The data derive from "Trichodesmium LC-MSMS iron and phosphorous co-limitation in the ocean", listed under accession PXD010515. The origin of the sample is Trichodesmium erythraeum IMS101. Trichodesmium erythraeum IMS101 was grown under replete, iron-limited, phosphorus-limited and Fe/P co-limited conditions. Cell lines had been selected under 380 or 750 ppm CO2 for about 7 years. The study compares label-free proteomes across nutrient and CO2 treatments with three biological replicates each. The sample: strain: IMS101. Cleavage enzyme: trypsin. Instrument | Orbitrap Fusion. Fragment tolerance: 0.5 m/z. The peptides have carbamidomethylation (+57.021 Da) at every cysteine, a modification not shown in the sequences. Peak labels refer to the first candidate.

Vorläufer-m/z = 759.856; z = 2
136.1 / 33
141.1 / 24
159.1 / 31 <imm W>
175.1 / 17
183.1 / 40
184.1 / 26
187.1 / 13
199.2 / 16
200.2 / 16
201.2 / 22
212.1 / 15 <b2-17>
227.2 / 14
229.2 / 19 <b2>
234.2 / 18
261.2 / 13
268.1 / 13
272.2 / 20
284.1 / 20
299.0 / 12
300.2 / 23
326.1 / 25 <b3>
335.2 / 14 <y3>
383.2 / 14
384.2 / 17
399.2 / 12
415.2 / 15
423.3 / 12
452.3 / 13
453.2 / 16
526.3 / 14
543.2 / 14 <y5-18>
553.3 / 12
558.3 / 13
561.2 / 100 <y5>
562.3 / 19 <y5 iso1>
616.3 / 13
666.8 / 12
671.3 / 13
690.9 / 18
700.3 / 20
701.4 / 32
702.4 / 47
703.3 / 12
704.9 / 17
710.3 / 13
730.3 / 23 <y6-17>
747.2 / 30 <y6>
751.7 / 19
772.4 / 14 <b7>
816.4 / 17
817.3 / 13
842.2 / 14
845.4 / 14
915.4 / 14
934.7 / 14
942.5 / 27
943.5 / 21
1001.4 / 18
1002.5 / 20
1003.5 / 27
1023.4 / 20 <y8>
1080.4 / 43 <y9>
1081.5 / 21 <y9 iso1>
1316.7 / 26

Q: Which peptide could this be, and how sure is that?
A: NNPIGFEWPEGMK
Confidence: secure, 99%